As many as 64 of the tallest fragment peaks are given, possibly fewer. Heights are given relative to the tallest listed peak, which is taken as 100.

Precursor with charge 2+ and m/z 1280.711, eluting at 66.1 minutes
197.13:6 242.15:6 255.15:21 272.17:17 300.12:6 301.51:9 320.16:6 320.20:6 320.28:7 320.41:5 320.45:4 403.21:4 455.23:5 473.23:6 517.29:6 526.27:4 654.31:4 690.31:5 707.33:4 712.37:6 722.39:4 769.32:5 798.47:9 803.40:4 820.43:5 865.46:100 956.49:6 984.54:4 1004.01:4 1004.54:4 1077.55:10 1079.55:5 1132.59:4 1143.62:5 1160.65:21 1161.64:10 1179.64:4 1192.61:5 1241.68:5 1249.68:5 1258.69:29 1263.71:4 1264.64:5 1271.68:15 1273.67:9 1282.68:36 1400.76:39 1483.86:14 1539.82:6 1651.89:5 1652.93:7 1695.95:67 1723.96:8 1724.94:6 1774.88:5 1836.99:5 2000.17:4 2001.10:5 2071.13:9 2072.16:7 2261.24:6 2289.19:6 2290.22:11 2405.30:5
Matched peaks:
255.15: y(2)-NH3
272.17: y(2)
403.21: y(3)
455.23: b(5)-H2O
473.23: b(5)
526.27: b(6)-H2O
690.31: b(7)-NH3
707.33: b(7)
803.40: b(8)-NH3
820.43: b(8)
865.46: y(7)
1004.54: b(10)
1077.55: y(9)
1143.62: b(11)-NH3
1160.65: b(11)
1179.64: y(21)++
1271.68: prec-H2O++
1400.76: y(12)
1483.86: b(14)
1539.82: y(13)-NH3
1652.93: y(14)-NH3
1695.95: b(16)
1723.96: y(15)-NH3
2071.13: b(19)
2261.24: a(21)
2289.19: b(21)
ID: TTGNVAYLALRPLLPDYVLSMPR
Probability correct: 0.99
Lower-ranked matches: none in contention
Mods: none | Theoretical neutral mass: 2559.3883 Da | Share of listed intensity explained: 59% | Cleavages seen: 11 of 22 | Protein: tRNA (adenine(58)-N(1))-methyltransferase TrmI (OGH68_06905, A0ABY6I380) | Location: 63-85 | Species: Streptomyces peucetius | Precursor neutral mass: 2559.407 Da | Residues whose order the peaks leave open: G3-V5, A6-Y7, A9-L10, P12-L14, P15-D16, Y17-L19, P22-R23

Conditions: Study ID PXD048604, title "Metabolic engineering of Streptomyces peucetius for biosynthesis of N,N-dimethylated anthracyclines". The sample analysed here came from Streptomyces peucetius subsp. caesius. The proteins were cleaved with trypsin. Acquired on Q Exactive HF with HCD.